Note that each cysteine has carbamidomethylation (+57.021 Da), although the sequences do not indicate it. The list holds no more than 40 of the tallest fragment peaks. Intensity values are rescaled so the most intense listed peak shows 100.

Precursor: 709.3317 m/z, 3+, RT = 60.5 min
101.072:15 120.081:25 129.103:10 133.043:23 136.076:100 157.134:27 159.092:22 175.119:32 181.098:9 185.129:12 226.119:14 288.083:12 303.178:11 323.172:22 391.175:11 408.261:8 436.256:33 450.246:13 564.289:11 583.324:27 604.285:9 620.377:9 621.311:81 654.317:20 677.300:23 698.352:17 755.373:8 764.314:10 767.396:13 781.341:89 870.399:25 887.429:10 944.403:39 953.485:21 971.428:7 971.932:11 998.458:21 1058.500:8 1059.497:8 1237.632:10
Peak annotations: y1 (175.12); y2 (303.18); y3 (450.25); y4 (564.29); y5 (621.31); y6 (781.34); y6(2+) (391.18); y7 (944.40); y16(2+) (971.43); b2 (185.13); b6 (620.38); y5-NH3 (604.29); y6-NH3 (764.31); a2 (157.13); int(PQ) (226.12); int(N(deam)GD) (288.08); int(PPQ) (323.17); int(LPPQ) (436.26); int(PPQIF) (583.32); int(PPQIFN(deam)) (698.35); immonium Q (101.07); immonium F (120.08); immonium C(cam) (133.04); immonium Y (136.08); y16(2+) 13C (971.93)
Interpretation: ALPPQIFN(deam)GDQYCGNFQR
Probability: 90%
Next best: ALPPQIFNGDQ(deam)YCGNFQR 5%
The peaks do not settle the modification site.
Theoretical neutral mass: 2124.9687 Da
Backbone bonds with an ion: 9 of 17
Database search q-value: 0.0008
Measured neutral mass: 2124.973 Da
Residues whose order the peaks leave open: A1-L2, P3-I6, F7-Q11

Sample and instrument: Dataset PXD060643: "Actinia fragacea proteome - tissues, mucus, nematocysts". organism=Actinia fragacea. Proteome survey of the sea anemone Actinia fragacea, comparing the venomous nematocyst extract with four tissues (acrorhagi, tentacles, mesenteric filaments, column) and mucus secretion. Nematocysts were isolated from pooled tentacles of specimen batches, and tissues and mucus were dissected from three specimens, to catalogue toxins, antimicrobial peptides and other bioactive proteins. Recorded for this sample: extract: SDT buffer protein extract, trypsin digest. Peptides were generated by digestion with trypsin. Instrument: Q Exactive HF; fragmentation: HCD.